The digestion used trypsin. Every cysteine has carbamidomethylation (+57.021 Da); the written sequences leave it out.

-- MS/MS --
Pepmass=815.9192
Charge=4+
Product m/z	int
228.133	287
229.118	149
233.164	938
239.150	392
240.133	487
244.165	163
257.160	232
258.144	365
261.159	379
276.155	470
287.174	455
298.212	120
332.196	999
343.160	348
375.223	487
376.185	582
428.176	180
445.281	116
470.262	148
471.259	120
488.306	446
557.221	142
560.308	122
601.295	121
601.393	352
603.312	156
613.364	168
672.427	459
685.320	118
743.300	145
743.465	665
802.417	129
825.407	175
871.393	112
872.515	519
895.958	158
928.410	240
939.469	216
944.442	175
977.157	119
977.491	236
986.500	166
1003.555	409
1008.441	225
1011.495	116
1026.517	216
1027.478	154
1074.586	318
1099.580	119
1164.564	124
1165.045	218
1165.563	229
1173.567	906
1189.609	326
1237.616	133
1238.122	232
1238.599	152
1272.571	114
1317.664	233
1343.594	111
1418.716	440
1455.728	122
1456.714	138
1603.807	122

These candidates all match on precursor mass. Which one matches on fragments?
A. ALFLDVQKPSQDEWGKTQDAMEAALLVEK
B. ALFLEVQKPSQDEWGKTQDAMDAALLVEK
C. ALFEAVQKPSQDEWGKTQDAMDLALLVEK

The peptide is ALFLDVQKPSQDEWGKTQDAMEAALLVEK (A).

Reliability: confident, 99%
Fragment assignments: 276.155 y2, 375.223 y3, 488.306 y4, 601.393 y5, 672.427 y6, 743.465 y7, 872.515 y8, 1003.555 y9, 1074.586 y10, 1189.609 y11, 1317.664 y12, 1418.716 y13, 802.417 y15 2+, 1173.567 y21 2+, 1237.616 y22 2+, 825.407 y22 3+, 939.469 y25 3+, 977.157 y26 3+, 332.196 b3, 445.281 b4, 560.308 b5, 258.144 y2-H2O, 1164.564 y21-H2O 2+, 1165.045 y21-NH3 2+, 1456.714 y26-NH3 2+, 228.133 internal VQ, 229.118 internal LD, 233.164 internal LF-CO, 257.160 internal QK, 261.159 internal LF, 298.212 internal ALL, 343.160 internal DVQ, 376.185 internal FLD, 428.176 internal PSQD, 557.221 internal PSQDE, 743.300 internal PSQDEW, 977.491 y26 3+ isotope, 1238.122 y22 2+ isotope